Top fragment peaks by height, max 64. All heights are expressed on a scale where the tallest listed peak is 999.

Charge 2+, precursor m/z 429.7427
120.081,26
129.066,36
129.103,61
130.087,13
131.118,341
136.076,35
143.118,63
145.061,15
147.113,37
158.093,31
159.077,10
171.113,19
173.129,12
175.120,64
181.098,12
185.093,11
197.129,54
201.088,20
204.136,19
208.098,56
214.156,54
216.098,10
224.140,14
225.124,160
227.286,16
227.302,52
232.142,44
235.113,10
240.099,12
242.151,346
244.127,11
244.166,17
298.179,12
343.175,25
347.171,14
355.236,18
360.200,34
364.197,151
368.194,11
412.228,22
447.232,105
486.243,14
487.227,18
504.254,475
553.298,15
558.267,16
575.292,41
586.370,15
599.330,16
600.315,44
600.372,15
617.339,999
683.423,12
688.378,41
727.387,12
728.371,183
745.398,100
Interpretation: LQLGSQGR, 99%
Modified residues: none
Chemical formula: C35H63N13O12
Theoretical neutral mass: 857.4719 Da
Error: -1.2 ppm
Matched intensity: 74%
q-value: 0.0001
Measured neutral mass: 857.471 Da
Peak assignments: {"int(LG-CO)": 143.12, "int(GS)": 145.06, "y1-NH3": 158.09, "int(LG)": 171.11, "y1": 175.12, "a2": 214.16, "int(SQ)": 216.10, "b2-H2O": 224.14, "b2-NH3": 225.12, "y2": 232.14, "b2": 242.15, "y3-NH3": 343.18, "b3": 355.24, "y3": 360.20, "y7-H2O^2": 364.20, "y4": 447.23, "y5-H2O": 486.24, "y5-NH3": 487.23, "y5": 504.25, "y6-H2O": 599.33, "y6-NH3": 600.32, "y6": 617.34, "y7-H2O": 727.39, "y7-NH3": 728.37, "y7": 745.40}

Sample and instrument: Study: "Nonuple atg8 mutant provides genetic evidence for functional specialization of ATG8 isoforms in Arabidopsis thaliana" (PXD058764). Species of origin: Arabidopsis thaliana. enzyme=trypsin. For these measurements the instrument was Orbitrap Exploris 480 and fragmentation was done by HCD.